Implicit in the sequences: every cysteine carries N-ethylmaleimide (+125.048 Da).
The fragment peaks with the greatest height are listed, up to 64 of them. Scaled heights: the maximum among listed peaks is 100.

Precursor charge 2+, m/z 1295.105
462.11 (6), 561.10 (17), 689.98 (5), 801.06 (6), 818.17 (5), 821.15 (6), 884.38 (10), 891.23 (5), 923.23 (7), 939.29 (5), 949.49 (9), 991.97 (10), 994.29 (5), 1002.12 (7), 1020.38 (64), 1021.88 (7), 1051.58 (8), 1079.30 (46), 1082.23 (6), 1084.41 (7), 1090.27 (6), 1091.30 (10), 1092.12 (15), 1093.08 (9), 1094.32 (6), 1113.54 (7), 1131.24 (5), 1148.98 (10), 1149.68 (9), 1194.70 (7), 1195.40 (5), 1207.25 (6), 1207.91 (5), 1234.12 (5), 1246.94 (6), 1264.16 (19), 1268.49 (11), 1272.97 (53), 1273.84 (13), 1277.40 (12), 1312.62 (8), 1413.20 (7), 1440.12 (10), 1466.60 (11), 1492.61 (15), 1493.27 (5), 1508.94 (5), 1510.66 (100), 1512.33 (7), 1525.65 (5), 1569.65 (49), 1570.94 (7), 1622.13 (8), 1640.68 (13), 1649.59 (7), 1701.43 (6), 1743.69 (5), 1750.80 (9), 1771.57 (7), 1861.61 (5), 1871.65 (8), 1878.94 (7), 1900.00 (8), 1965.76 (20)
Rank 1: SLYGWSQTRPTYEAMQEVTGER
Assignment confidence: high
Mods: none
Molecular formula: C112H169N31O38S
Species: Mus musculus
Precursor neutral mass: 2588.195 Da
Peptide ends: one end was not made by the enzyme
Residues whose order the peaks leave open: S1-Y3, G4-W5, S6-Q7, P10-T11, T19-R22
Ion assignments:
462.11 6 y4
561.10 17 y5
689.98 5 ?
801.06 6 ?
818.17 5 y7
821.15 6 ?
884.38 10 y15^2
891.23 5 ?
923.23 7 b8
939.29 5 ?
949.49 9 y8
991.97 10 y17^2
994.29 5 ?
1002.12 7 ?
1020.38 64 y9
1021.88 7 ?
1051.58 8 a9
1079.30 46 b9
1082.23 6 ?
1084.41 7 ?
1090.27 6 ?
1091.30 10 ?
1092.12 15 ?
1093.08 9 ?
1094.32 6 ?
1113.54 7 y19^2
1131.24 5 ?
1148.98 10 ?
1149.68 9 y10
1194.70 7 ?
1195.40 5 ?
1207.25 6 ?
1207.91 5 ?
1234.12 5 ?
1246.94 6 ?
1264.16 19 ?
1268.49 11 ?
1272.97 53 ?
1273.84 13 ?
1277.40 12 b11
1312.62 8 y11
1413.20 7 ?
1440.12 10 ?
1466.60 11 ?
1492.61 15 y13-18
1493.27 5 ?
1508.94 5 ?
1510.66 100 y13
1512.33 7 ?
1525.65 5 ?
1569.65 49 b13
1570.94 7 ?
1622.13 8 ?
1640.68 13 b14
1649.59 7 y14-17
1701.43 6 ?
1743.69 5 a15
1750.80 9 y15-17
1771.57 7 b15
1861.61 5 ?
1871.65 8 ?
1878.94 7 ?
1900.00 8 b16
1965.76 20 y17-17

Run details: Proteins were subjected to digestion with trypsin. The fragmentation method was CID, and the measurements were made on Orbitrap Fusion Lumos. Low-resolution MS/MS; allow 0.5 m/z on fragment masses.